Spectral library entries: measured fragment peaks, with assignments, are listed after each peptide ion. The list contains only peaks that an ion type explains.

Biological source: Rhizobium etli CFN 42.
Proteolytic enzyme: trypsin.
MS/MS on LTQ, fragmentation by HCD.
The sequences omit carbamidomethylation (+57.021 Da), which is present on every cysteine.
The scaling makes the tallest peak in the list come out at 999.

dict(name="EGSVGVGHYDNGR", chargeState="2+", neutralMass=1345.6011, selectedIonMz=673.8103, peakList={
    110.0719: (42, "imm(H)"),
    129.1028: (15, "VG-CO internal"),
    157.0979: (15, "VG internal"),
    169.0617: (30, "b2-H2O"),
    175.1199: (96, "y1"),
    187.0724: (33, "b2"),
    195.0888: (29, "GH internal"),
    226.1196: (29, "GSV-H2O internal"),
    232.1417: (42, "y2"),
    244.1304: (22, "GSV internal"),
    256.0941: (156, "b3-H2O"),
    274.1047: (166, "b3"),
    301.1520: (14, "GSVG internal"),
    345.1787: (62, "a4"),
    346.1850: (301, "y3"),
    355.1632: (103, "b4-H2O"),
    373.1730: (21, "b4"),
    381.1717: (70, "y6++"),
    402.2003: (24, "a5"),
    409.6828: (118, "y7++"),
    412.1848: (201, "b5-H2O"),
    430.1956: (68, "b5"),
    459.2167: (75, "y8++"),
    461.2126: (134, "y4"),
    473.1796: (20, "GHYD internal"),
    487.7279: (297, "y9++"),
    501.2693: (38, "a6"),
    511.2532: (50, "b6-H2O"),
    529.2621: (20, "b6"),
    537.2625: (165, "y10++"),
    568.2754: (23, "b7-H2O"),
    571.7748: (34, "y11-H2O++"),
    580.7785: (88, "y11++"),
    609.2893: (93, "y12++"),
    624.2764: (305, "y5"),
    664.8057: (536, "precursor-H2O++"),
    695.3517: (33, "a8"),
    705.3347: (36, "b8-H2O"),
    723.3463: (43, "b8"),
    761.3364: (236, "y6"),
    800.3469: (18, "y7-H2O"),
    801.3321: (40, "y7-NH3"),
    818.3577: (999, "y7"),
    868.3956: (15, "b9-H2O"),
    886.4127: (21, "b9"),
    917.4262: (217, "y8"),
    956.4351: (14, "y9-H2O"),
    957.4235: (45, "y9-NH3"),
    974.4481: (783, "y9"),
    983.4267: (34, "b10-H2O"),
    1001.4372: (71, "b10"),
    1073.5166: (74, "y10"),
    1160.5564: (24, "y11"),
    1172.4991: (14, "b12")
})
How sure: 0.99

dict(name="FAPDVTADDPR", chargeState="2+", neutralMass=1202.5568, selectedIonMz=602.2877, peakList={
    112.0874: (12, "imm(R-NH3)"),
    120.0815: (95, "imm(F)"),
    173.1293: (11, "VT-CO internal"),
    175.1199: (71, "y1"),
    185.0931: (32, "PD-CO internal"),
    191.1189: (100, "a2"),
    201.1242: (11, "VT internal"),
    213.0880: (183, "PD internal"),
    219.1138: (48, "b2"),
    254.1626: (11, "y2-H2O"),
    255.1465: (14, "y2-NH3"),
    272.1730: (999, "y2"),
    312.1567: (132, "PDV internal"),
    328.1153: (36, "DDP internal"),
    387.1972: (13, "y3"),
    403.1476: (16, "TADD internal"),
    413.2053: (60, "PDVT internal"),
    484.2426: (22, "PDVTA internal"),
    493.2351: (108, "y9++"),
    502.2236: (25, "y4"),
    530.2626: (12, "b5"),
    573.2657: (49, "y5"),
    599.2705: (25, "PDVTAD internal"),
    674.3129: (157, "y6"),
    773.3827: (107, "y7"),
    888.4104: (81, "y8"),
    985.4628: (158, "y9")
})
How sure: 0.99

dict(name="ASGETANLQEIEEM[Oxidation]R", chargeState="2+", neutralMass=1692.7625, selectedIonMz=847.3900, peakList={
    159.0772: (113, "b2"),
    175.1198: (771, "y1"),
    198.0881: (98, "b3-H2O"),
    258.1574: (91, "y2-CH4SO"),
    274.1043: (115, "SGE internal"),
    288.1200: (316, "GET internal"),
    317.1474: (202, "a4"),
    322.1559: (312, "y2"),
    327.1306: (183, "b4-H2O"),
    345.1426: (233, "b4"),
    359.1583: (211, "GETA internal"),
    428.1794: (224, "b5-H2O"),
    446.1906: (124, "b5"),
    451.1989: (197, "y3"),
    516.2419: (120, "y4-CH4SO"),
    517.2298: (196, "b6"),
    580.2407: (557, "y4"),
    613.2638: (89, "b7-H2O"),
    614.2429: (98, "b7-NH3"),
    693.3280: (355, "y5"),
    716.3586: (81, "a8"),
    726.3418: (79, "b8-H2O"),
    727.3320: (85, "b8-NH3"),
    744.3539: (110, "b8"),
    758.3696: (315, "y6-CH4SO"),
    822.3676: (681, "y6"),
    886.4308: (678, "y7-CH4SO"),
    933.4026: (85, "y7-NH3"),
    950.4283: (999, "y7"),
    999.5101: (348, "y8-CH4SO"),
    1063.5105: (501, "y8"),
    1113.5551: (882, "y9-CH4SO"),
    1160.5394: (185, "y9-NH3"),
    1177.5518: (800, "y9"),
    1184.5947: (448, "y10-CH4SO"),
    1248.5898: (451, "y10"),
    1285.6434: (325, "y11-CH4SO"),
    1349.6437: (313, "y11")
})
How sure: 0.99